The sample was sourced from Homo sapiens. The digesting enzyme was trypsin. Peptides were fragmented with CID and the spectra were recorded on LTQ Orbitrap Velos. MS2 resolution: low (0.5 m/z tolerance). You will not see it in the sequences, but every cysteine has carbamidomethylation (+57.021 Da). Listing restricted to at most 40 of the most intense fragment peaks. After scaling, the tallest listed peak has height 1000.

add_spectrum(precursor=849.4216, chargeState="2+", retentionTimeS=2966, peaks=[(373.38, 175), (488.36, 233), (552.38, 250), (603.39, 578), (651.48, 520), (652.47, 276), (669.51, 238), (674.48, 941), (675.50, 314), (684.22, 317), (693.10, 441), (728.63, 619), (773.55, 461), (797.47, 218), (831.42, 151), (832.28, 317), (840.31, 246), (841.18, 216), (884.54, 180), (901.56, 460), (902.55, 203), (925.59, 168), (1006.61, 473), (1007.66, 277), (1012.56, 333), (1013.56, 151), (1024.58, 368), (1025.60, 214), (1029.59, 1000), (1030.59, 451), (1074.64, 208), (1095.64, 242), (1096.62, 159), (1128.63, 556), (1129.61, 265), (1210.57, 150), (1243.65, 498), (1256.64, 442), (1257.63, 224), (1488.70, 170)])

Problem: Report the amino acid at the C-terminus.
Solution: K (lysine).

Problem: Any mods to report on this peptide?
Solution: Yes, namely a heavy SILAC label on K15.

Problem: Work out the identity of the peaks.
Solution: y3 +YGK[+6.0201] (373.38) | y4 +D (488.36) | y5 +D (603.39) | y6 +A (674.48) | y7 +V (773.55) | y8 +Q (901.56) | y9 +Q (1029.59) | y10 +V (1128.63) | y11 +Q (1256.64) | y12++ +Q (693.10) | y13++ +A (728.63) | b6 (669.51) | b7 +Q (797.47) | b8 +Q (925.59) | b9 +V (1024.58) | b10 +A (1095.64) | b11 +D (1210.57) | b13 +DY (1488.70) | y8-NH3 (884.54) | y9-NH3 (1012.56) | b5-H2O (552.38) | b6-H2O (651.48) | b9-H2O (1006.61) | precursor-H2O++ (840.31) | y6 M+1 (675.50) | y8 M+1 (902.55) | y9-NH3 M+1 (1013.56) | b9 M+1 (1025.60) | y9 M+1 (1030.59) | b10 M+1 (1096.62) | y10 M+1 (1129.61) | y11 M+1 (1257.63)

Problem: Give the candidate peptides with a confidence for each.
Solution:
#1 ELAQQVQQVADDYGK[+6.0201] [confident]